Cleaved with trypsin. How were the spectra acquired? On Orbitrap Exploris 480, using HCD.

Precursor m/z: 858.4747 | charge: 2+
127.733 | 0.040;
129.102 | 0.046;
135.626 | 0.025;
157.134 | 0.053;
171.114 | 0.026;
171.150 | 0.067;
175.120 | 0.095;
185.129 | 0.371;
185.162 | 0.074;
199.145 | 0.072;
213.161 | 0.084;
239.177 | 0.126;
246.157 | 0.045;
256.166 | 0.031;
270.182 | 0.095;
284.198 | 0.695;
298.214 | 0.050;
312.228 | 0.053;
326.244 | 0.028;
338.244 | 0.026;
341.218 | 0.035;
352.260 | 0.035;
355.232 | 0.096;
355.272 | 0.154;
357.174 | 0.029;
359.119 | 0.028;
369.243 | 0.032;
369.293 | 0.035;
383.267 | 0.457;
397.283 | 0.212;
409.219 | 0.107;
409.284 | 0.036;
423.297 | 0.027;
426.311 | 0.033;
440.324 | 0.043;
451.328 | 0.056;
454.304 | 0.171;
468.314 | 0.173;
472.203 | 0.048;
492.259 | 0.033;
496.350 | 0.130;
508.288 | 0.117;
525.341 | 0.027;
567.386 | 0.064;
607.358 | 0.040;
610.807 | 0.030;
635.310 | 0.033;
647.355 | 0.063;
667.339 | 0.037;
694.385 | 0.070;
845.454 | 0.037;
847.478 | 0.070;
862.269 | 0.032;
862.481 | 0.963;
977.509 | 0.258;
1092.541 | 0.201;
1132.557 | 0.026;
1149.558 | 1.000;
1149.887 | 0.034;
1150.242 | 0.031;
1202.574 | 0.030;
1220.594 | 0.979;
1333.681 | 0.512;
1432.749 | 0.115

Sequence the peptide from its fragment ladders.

For precursor m/z 858.4747 and charge 2+: neutral mass 1714.935 Da.

The y ions, taken from the C-terminus, build up from water plus a proton (19.018):
y1 175.120: +156.102 = R
y2 246.157: +71.037 = A
y3 409.219: +163.062 = Y
y4 508.288: +99.069 = V
y5 607.358: +99.070 = V
y6 694.385: +87.027 = S
y8 862.481: +168.096 = maybe A + P; order not shown
y9 977.509: +115.028 = D
y10 1092.541: +115.032 = D
y11 1149.558: +57.017 = G
y12 1220.594: +71.036 = A
y13 1333.681: +113.087 = L/I
y14 1432.749: +99.068 = V
Step from the last y ion to MH+: 283.19 = a gap, left open

The b ladder begins at 1.007 (a proton) and is read from the N-terminus:
b2 185.129: +184.122 = maybe A + L/I; order not shown
b3 284.198: +99.069 = V
b4 383.267: +99.069 = V
b5 496.350: +113.083 = L/I
b6 567.386: +71.036 = A

So far the sequence reads [184.122]VVLAGDD[168.096]SVVYAR, with masses in place of the unread parts. Each L may be isoleucine.

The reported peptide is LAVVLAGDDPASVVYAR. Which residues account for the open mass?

Gap 184.122 -> LA (184.121)
Gap 168.096 -> PA (168.090)
Calculated mass 1714.925 Da; observed 1714.935 Da.

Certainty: 99%
Matched peaks: 175.120 is y1, 246.157 is y2, 409.219 is y3, 508.288 is y4, 607.358 is y5, 694.385 is y6, 862.481 is y8, 977.509 is y9, 1092.541 is y10, 1149.558 is y11, 1220.594 is y12, 610.807 is y12^2, 1333.681 is y13, 667.339 is y13^2, 1432.749 is y14, 185.129 is b2, 284.198 is b3, 383.267 is b4, 496.350 is b5, 567.386 is b6, 845.454 is y8-NH3, 1202.574 is y12-H2O, 157.134 is a2, 355.272 is a4, 171.114 is internal AV, 171.150 is internal VV-CO, 199.145 is internal VV, 213.161 is internal VL, 270.182 is internal AVV, 312.228 is internal VVL, 341.218 is internal VLAG, 359.119 is internal AGDD